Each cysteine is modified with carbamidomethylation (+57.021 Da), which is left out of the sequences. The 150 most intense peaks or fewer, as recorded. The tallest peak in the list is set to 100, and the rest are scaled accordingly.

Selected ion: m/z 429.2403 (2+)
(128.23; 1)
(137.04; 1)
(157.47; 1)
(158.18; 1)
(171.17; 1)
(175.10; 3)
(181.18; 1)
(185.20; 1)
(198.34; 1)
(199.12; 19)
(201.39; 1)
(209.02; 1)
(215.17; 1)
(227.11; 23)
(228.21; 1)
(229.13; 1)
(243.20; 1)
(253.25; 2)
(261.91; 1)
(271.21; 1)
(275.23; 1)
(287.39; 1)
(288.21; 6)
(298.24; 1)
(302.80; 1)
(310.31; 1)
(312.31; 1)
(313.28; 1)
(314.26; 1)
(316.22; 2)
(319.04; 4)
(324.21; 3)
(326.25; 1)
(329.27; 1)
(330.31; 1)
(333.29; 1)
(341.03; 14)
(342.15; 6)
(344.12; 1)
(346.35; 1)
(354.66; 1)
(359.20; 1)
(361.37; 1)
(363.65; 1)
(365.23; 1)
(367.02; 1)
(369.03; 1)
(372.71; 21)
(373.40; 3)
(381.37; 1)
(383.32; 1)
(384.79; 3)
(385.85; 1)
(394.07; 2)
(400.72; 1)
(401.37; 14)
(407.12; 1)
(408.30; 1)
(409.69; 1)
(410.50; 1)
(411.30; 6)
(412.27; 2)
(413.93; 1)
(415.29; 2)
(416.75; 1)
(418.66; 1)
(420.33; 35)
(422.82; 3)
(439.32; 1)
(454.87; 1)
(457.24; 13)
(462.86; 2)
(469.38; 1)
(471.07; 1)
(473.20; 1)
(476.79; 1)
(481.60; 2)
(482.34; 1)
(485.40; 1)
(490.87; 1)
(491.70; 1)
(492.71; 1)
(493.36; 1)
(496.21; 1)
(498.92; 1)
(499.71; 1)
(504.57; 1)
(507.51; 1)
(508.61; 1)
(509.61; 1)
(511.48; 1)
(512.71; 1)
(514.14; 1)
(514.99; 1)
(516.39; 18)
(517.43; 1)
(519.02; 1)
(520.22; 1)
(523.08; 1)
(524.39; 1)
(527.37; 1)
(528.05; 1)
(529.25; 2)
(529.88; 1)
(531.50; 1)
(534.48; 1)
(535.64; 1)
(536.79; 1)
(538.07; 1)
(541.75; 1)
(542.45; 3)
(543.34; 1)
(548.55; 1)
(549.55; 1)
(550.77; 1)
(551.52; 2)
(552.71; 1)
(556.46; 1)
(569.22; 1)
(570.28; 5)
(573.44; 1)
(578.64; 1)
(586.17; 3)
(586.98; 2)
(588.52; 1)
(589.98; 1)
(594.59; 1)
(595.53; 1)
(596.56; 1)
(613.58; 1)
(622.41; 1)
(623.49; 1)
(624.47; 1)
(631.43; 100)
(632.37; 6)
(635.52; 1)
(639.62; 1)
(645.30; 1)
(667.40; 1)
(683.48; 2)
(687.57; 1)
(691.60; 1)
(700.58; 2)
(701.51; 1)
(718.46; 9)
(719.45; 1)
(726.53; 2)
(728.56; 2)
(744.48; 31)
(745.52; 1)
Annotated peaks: y5 at 631.43; parent-H2O²⁺ at 420.33; b2 at 227.11; a2 at 199.12; y4 at 516.39; y3 at 401.37; b4 at 457.24; y6 at 718.46; y5 M+1 at 632.37; y2 at 288.21; b3 at 342.15; b5 at 570.28; y1 at 175.10; b3-H2O at 324.21; b6 at 683.48; y5²⁺ at 316.22; y4 M+1 at 517.43; y6 M+1 at 719.45
Leading candidate: [Delta:H(2)C(2)]-ISDDIIR, probability 75%; none of these, probability 25%

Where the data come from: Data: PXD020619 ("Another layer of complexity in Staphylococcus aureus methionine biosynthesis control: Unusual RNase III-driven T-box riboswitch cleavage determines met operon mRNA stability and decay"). The biological source of the sample is Staphylococcus aureus subsp. aureus str. Newman. Enzymatic digestion was performed using trypsin. Precursors were fragmented using CID. MS2 resolution: low (0.5 m/z tolerance).